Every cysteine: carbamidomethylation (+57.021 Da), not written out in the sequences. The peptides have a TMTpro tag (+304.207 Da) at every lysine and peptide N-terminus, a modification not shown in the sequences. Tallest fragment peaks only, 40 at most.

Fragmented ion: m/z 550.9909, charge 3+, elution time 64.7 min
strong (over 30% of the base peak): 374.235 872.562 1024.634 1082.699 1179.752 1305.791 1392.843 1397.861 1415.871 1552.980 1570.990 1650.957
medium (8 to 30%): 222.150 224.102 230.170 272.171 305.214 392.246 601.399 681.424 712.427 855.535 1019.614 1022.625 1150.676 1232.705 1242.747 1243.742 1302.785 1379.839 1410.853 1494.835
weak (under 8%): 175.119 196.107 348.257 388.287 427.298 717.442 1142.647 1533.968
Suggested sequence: S[Phospho]PPIPAKPR
P(correct): 99%
Also possible: none close
Calculated monoisotopic mass: 1649.9515 Da | Taxon: Rattus norvegicus | Order not fixed by the main ion series: P3-I4, P5-K7
Fragment ions: y1 175.119; y2 272.171; y5 872.562; y7 1082.699; y8 1179.752; y5-NH3 855.535; b4-H3PO4 681.424; precursor 1650.957; int(PAK) 601.399; whole tag 305.214

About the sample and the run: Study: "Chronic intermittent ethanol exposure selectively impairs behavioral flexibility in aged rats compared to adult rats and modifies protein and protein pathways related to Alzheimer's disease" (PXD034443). The origin of the sample is Rattus norvegicus. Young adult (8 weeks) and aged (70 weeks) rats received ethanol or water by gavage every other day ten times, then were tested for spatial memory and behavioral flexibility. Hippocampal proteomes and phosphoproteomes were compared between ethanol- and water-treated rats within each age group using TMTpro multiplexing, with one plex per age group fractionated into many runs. Recorded for this sample: material: hippocampus; time: aged (70 weeks old at start); extract: phosphopeptide enrichment; tmt mix: ethanol gavage and water gavage rats; fraction: 5. The digestion used trypsin. Spectra were acquired on Q Exactive HF.